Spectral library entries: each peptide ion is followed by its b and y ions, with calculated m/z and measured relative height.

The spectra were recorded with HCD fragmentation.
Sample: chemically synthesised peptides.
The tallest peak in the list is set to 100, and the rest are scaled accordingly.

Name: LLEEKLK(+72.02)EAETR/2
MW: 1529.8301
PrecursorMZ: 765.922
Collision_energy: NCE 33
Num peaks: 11
175.119 93 y1
227.175 81 b2
276.167 80 y2
405.209 28 y3
476.246 64 y4
523.796 28 y8++
588.317 14 y9++
605.289 100 y5
805.405 50 y6
918.489 39 y7
1046.584 30 y8

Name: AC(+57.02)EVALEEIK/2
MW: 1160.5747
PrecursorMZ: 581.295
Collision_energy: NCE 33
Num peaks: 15
147.113 19 y1
232.075 79 b2
260.197 30 y2
361.118 47 b3
389.239 18 y3
401.239 1 y7++
460.186 8 b4
518.282 29 y4
531.223 4 b5
545.776 4 y9++
631.366 36 y5
702.403 94 y6
801.472 80 y7
930.514 100 y8
1090.545 3 y9

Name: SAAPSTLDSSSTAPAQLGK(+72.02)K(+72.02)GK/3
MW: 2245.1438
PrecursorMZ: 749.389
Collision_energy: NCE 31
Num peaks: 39
147.113 9 y1
159.076 70 b2
204.134 20 y2
230.114 38 b3
302.687 1 y4++
327.166 4 b4
331.198 3 y5++
387.740 4 y6++
404.250 29 y3
414.198 2 b5
451.769 5 y7++
515.246 8 b6
535.814 76 y9++
571.332 13 y10++
604.366 14 y4
628.330 4 b7
661.388 69 y5
743.357 3 b8
774.472 43 y6
809.918 1 y15++
830.389 2 b9
866.460 1 y16++
902.531 22 y7
917.421 3 b10
973.568 22 y8
1009.026 3 y19++
1022.016 1 b20++
1050.526 1 b21++
1070.620 100 y9
1105.501 2 b12
1141.658 8 y10
1176.538 4 b13
1242.705 3 y11
1329.737 2 y12
1344.628 1 b15
1416.769 2 y13
1503.801 1 y14
1585.770 1 b17
1731.912 1 y16

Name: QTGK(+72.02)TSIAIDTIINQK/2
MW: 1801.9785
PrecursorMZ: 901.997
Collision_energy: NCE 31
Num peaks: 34
147.113 13 y1
230.114 35 b2
275.171 21 y2
287.135 43 b3
389.214 100 y3
430.230 13 b8++
472.774 1 y8++
486.772 1 b9++
487.251 22 b4
502.298 71 y4
508.293 1 y9++
544.285 2 b10++
588.299 9 b5
594.809 3 b11++
615.382 18 y5
675.331 5 b6
716.430 26 y6
758.933 1 y13++
764.914 1 b14++
787.443 1 y14++
788.415 4 b7
831.457 46 y7
859.452 10 b8
944.541 45 y8
972.536 2 b9
1015.578 88 y9
1128.662 30 y10
1188.611 1 b11
1215.694 55 y11
1316.742 56 y12
1516.858 5 y13
1528.822 1 b14
1573.880 13 y14
1674.927 2 y15

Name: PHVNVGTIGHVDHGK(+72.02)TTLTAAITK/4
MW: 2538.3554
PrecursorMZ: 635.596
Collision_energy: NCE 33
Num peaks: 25
147.113 73 y1
235.119 100 b2
248.160 40 y2
338.182 51 b10+++
361.245 20 y3
432.282 11 y4
503.319 14 y5
540.946 13 b15+++
547.299 13 b5
604.320 17 b6
604.366 38 y6
698.051 10 y20+++
703.368 45 b20+++
705.368 26 b7
717.451 25 y7
736.066 10 y21+++
818.498 21 y8
832.952 17 y15++
861.463 40 y16++
875.473 17 b9
919.546 35 y9
968.505 12 b18++
968.529 12 y18++
997.039 15 y19++
1012.532 9 b10

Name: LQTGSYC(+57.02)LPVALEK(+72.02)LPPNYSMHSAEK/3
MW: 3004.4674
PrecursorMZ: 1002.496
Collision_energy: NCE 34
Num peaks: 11
147.113 12 y1
242.150 17 b2
434.225 8 y4
571.283 6 y5
582.261 10 y10++
630.788 39 y11++
993.504 8 y17++
1066.462 6 y9
1163.515 17 y10
1260.568 100 y11
1373.652 13 y12

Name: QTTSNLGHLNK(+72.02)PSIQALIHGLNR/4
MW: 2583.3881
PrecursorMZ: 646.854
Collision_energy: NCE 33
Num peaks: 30
175.119 21 y1
230.114 10 b2
298.667 34 y5++
355.209 13 y6++
402.246 6 y3
411.751 7 y7++
440.258 16 y12+++
447.269 7 y8++
459.267 57 y4
511.299 12 y9++
567.841 7 y10++
596.326 100 y5
611.357 15 y11++
633.826 4 b11++
647.366 28 y17+++
659.883 57 y12++
682.352 29 b12++
685.060 4 y18+++
709.410 61 y6
752.085 4 y20+++
759.941 5 y13++
785.768 5 y21+++
816.963 6 y14++
822.494 39 y7
893.532 49 y8
1021.590 30 y9
1066.528 24 b10
1134.674 5 y10
1221.706 6 y11
1318.759 21 y12

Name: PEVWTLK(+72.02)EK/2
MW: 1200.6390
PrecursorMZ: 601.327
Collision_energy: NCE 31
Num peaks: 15
147.113 19 y1
227.103 100 b2
276.155 8 y2
326.171 35 b3
476.271 20 y3
552.800 3 y8++
589.356 14 y4
613.298 3 b5
690.403 38 y5
726.382 1 b6
876.483 51 y6
926.498 1 b7
975.551 28 y7
1055.541 2 b8
1104.594 24 y8

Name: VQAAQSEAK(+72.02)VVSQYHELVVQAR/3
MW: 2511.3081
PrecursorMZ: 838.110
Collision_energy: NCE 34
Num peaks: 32
175.119 16 y1
228.134 100 b2
246.156 11 y2
299.171 63 b3
370.208 15 b4
374.215 22 y3
473.283 29 y4
476.272 8 y8++
498.267 4 b5
557.804 3 y9++
572.352 21 y5
665.349 13 y11++
685.436 26 y6
714.342 2 b7
714.883 17 y12++
764.418 12 y13++
814.478 28 y7
864.476 11 y14++
899.994 12 y15++
951.537 49 y8
964.515 7 y16++
1008.031 21 y17++
1072.061 7 y18++
1107.579 10 y19++
1114.600 36 y9
1143.098 10 y20++
1242.659 16 y10
1329.691 75 y11
1428.759 63 y12
1527.828 32 y13
1727.944 7 y14
1798.981 4 y15

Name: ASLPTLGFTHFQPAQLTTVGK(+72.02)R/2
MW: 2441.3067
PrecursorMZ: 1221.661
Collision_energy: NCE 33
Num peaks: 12
175.119 19 y1
432.257 30 y3
846.504 10 y7
987.034 10 y17++
1086.084 35 y19++
1142.653 100 y10
1172.610 16 b11
1270.711 60 y11
1300.668 15 b12
1417.780 43 y12
1554.839 31 y13
1859.976 22 y16

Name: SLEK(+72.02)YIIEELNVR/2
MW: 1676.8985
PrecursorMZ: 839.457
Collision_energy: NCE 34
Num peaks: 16
175.119 16 y1
201.123 19 b2
274.187 5 y2
330.166 39 b3
388.230 9 y3
501.314 17 y4
530.282 21 b4
630.357 22 y5
693.345 9 b5
759.400 49 y6
806.429 3 b6
872.484 92 y7
985.568 91 y8
1148.631 100 y9
1348.747 23 y10
1477.790 11 y11

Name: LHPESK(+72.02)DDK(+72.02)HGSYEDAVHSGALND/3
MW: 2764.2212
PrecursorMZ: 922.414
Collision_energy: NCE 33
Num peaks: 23
248.088 4 y2
251.150 100 b2
361.172 3 y3
432.209 1 y4
576.262 2 y6
713.321 16 y7
812.390 3 y8
883.427 6 y9
886.398 2 y16++
977.427 2 b16++
994.448 1 b8
998.454 3 y10
1127.496 3 y11
1144.999 3 y20++
1194.564 3 b9
1209.520 2 y21++
1258.046 16 y22++
1259.578 3 b22++
1290.560 3 y12
1377.592 2 y13
1434.613 11 y14
1571.672 4 y15
1771.788 2 y16

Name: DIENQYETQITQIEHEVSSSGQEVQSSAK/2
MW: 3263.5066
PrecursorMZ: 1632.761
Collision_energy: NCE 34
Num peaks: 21
147.113 25 y1
218.150 24 y2
229.118 40 b2
305.182 60 y3
358.161 32 b3
392.214 100 y4
472.204 34 b4
520.273 98 y5
600.262 74 b5
619.341 79 y6
748.384 32 y7
763.326 49 b6
892.368 24 b7
933.464 31 y9
1020.496 45 y10
1107.528 36 y11
1194.560 74 y12
1293.628 59 y13
1559.708 39 b28++
1559.730 39 y15
1688.772 28 y16